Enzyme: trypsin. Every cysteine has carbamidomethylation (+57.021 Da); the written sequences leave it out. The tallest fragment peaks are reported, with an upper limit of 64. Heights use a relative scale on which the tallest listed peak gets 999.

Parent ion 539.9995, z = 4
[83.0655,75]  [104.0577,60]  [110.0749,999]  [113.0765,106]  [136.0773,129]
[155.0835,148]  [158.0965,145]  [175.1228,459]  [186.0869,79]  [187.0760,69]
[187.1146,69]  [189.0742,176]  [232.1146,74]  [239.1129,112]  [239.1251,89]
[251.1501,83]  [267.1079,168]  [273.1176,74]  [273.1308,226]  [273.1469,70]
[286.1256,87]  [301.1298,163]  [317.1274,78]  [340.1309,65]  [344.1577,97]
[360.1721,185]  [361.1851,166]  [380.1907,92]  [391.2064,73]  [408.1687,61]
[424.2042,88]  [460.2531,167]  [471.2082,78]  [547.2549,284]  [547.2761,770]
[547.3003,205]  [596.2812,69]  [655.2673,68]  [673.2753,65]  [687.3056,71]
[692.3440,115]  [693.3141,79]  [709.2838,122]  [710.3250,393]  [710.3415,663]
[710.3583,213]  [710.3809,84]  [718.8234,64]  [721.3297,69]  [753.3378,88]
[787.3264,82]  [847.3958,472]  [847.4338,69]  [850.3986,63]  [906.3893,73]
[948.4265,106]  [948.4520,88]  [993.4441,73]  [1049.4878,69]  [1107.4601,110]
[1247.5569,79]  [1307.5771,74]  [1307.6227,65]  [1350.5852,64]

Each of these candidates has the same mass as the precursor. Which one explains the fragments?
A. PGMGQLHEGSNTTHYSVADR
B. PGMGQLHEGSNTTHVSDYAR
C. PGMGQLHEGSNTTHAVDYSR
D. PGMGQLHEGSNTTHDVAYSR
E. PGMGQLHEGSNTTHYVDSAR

Answer: A, PGMGQLHEGSNTTHYSVADR. Number of matched b and y ions: 15 for A, 12 for B, 13 for C, 13 for D and 13 for E.

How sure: 99%
What each peak is:
* 136.0773 = imm(Y)
* 155.0835 = b2
* 273.1176 = y2-NH3
* 286.1256 = b3
* 317.1274 = internal MGQ
* 344.1577 = y3-NH3
* 361.1851 = y3
* 380.1907 = internal LHE
* 424.2042 = y7++
* 460.2531 = y4
* 471.2082 = b5
* 547.2761 = y5
* 687.3056 = y19+++
* 692.3440 = y6-H2O
* 693.3141 = y6-NH3
* 710.3415 = y6
* 718.8234 = y13++
* 847.3958 = y7
* 850.3986 = b8
* 948.4520 = y8
* 993.4441 = y18-NH3++
* 1049.4878 = y9
* 1307.5771 = y12